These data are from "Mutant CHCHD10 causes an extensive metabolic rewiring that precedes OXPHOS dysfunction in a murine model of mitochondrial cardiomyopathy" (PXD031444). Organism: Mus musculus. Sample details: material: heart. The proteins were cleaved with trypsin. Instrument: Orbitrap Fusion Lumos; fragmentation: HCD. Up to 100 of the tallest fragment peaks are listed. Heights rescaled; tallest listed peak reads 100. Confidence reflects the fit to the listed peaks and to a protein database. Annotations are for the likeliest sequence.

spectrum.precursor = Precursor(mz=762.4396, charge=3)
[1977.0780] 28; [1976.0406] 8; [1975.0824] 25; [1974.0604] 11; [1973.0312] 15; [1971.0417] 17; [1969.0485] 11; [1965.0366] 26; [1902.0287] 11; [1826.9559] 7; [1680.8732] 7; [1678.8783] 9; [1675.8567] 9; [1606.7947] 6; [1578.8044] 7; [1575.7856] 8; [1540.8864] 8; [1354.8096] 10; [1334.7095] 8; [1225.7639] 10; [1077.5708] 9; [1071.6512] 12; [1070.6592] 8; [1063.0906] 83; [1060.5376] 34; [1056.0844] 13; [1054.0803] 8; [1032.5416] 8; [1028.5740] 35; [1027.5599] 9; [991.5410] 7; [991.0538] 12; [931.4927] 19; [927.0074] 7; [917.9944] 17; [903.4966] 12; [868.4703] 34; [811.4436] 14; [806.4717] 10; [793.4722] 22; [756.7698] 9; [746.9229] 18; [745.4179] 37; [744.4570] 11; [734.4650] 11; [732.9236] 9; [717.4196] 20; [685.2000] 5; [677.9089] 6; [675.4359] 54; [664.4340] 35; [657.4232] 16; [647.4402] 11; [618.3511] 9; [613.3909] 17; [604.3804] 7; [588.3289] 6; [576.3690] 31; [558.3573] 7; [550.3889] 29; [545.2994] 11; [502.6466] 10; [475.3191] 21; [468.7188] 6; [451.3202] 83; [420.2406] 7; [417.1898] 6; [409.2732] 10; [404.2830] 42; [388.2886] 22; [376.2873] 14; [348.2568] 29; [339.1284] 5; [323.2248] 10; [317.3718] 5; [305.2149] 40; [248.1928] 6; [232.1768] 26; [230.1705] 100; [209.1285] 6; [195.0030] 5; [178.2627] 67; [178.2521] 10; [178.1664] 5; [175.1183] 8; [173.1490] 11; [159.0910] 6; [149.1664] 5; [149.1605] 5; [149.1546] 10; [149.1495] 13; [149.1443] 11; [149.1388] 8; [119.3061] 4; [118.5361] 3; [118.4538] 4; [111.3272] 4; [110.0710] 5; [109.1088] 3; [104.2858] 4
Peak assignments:
| m/z | ion |
|---|---|
| 110.0710 | imm H |
| 159.0910 | imm W |
| 305.2149 | intact tag |
| 451.3202 | y(1) |
| 545.2994 | b(2) |
| 550.3889 | y(2) |
| 604.3804 | y(5)-H2O 2+ |
| 613.3909 | y(5) 2+ |
| 618.3511 | a(3) |
| 664.4340 | y(3) |
| 677.9089 | y(6) 2+ |
| 717.4196 | a(4) |
| 745.4179 | b(4) |
| 746.9229 | b(7) 2+ |
| 756.7698 | precursor-NH3 3+ |
| 793.4722 | y(4) |
| 811.4436 | b(8) 2+ |
| 868.4703 | b(9) 2+ |
| 903.4966 | a(5) |
| 917.9944 | b(10) 2+ |
| 931.4927 | b(5) |
| 1032.5416 | a(6) |
| 1060.5376 | b(6) |
| 1225.7639 | y(5) |
| 1354.8096 | y(6) |
| 1540.8864 | y(7) |
Top candidate: (tmtpro)-SH(ox)TVWEK(tmtpro)ENVK(tmtpro) (more likely than not)
Measured neutral mass: 2284.297 Da